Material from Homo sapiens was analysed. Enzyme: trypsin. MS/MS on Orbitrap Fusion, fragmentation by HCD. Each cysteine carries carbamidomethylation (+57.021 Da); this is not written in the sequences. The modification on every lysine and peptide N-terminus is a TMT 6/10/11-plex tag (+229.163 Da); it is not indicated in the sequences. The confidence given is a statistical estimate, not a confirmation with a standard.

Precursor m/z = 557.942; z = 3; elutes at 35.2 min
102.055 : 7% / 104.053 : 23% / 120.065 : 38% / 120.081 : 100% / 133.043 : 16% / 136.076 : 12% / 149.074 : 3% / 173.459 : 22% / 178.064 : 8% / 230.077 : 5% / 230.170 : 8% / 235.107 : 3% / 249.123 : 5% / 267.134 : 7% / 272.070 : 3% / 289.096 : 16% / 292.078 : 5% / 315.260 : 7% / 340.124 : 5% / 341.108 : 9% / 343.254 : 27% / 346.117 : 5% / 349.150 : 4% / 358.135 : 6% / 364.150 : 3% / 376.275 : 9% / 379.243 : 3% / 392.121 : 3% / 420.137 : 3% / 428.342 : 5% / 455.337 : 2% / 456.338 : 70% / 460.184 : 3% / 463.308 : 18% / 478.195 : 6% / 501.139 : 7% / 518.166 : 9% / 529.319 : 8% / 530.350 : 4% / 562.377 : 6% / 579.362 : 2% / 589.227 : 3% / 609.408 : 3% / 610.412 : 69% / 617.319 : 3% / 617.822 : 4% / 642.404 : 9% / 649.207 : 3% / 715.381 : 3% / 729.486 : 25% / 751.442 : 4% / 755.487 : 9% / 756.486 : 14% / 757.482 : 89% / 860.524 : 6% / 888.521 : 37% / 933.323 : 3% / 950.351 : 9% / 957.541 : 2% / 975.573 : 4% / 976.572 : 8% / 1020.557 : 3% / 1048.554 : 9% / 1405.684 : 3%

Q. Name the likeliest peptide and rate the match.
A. IIPGFMCQGGDFT
Est. probability: 99%
Lower-ranked matches: n/a

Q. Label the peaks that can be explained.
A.
102.055: y1-H2O
104.053: Imm-M
120.065: y1
120.081: Imm-F
133.043: Imm-C(cam)
230.077: internal-GGD
230.170: intact tag
249.123: y2-H2O
267.134: y2
289.096: internal-CQ
292.078: internal-MC
315.260: a1
343.254: b1
346.117: internal-CQG
358.135: internal-QGGD
364.150: y3-H2O
420.137: internal-MCQ
428.342: a2
456.338: b2
478.195: y5-H2O
610.412: b4
729.486: a5
757.482: b5
860.524: a6
888.521: b6
1020.557: a7
1048.554: b7
1405.684: b11